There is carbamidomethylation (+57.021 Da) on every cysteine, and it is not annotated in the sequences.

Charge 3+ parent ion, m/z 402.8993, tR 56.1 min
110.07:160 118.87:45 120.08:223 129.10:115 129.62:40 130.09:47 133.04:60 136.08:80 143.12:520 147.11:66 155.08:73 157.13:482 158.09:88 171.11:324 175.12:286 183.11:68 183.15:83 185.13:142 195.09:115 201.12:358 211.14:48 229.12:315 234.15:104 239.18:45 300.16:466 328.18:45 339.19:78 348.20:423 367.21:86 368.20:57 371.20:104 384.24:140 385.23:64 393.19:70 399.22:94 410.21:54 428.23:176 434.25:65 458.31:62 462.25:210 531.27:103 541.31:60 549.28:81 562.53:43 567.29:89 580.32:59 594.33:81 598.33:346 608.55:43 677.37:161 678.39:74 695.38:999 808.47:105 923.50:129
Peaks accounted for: y1 = 147.11; y2 = 234.15; y3 = 371.20; y4 = 428.23; y5 = 541.31; y6 = 598.33; y7 = 695.38; y7 2+ = 348.20; y8 = 808.47; y9 = 923.50; y9 2+ = 462.25; b2 = 171.11; b4 = 399.22; y1-H2O = 129.10; y1-NH3 = 130.09; y4-H2O = 410.21; y6-H2O = 580.32; y7-H2O = 677.37; y7-H2O 2+ = 339.19; a2 = 143.12; internal PG = 155.08; internal AI-CO = 157.13; internal LP-CO = 183.15; internal AI = 185.13; internal GH = 195.09; internal ID-CO = 201.12; internal LP = 211.14; internal ID = 229.12; internal AID = 300.16; internal PGLGHS = 549.28; H immonium = 110.07
Peptide call: VAIDLPGLGHSK - very strong
Mods: none; Mass error: -0.6 ppm; Bond coverage: 10 of 11; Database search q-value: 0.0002; Species: Homo sapiens; Observed mass: 1205.676 Da; Cleavage: one end was not made by the enzyme

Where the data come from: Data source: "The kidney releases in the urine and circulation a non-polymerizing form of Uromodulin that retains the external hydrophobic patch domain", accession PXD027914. Taxon: Homo sapiens. Experimental condition: material: urine; method: Orbitrap Exploris 480, FAIMS 3 compensation voltages, 180 min gradient. Protease: trypsin. Peptides were fragmented with HCD.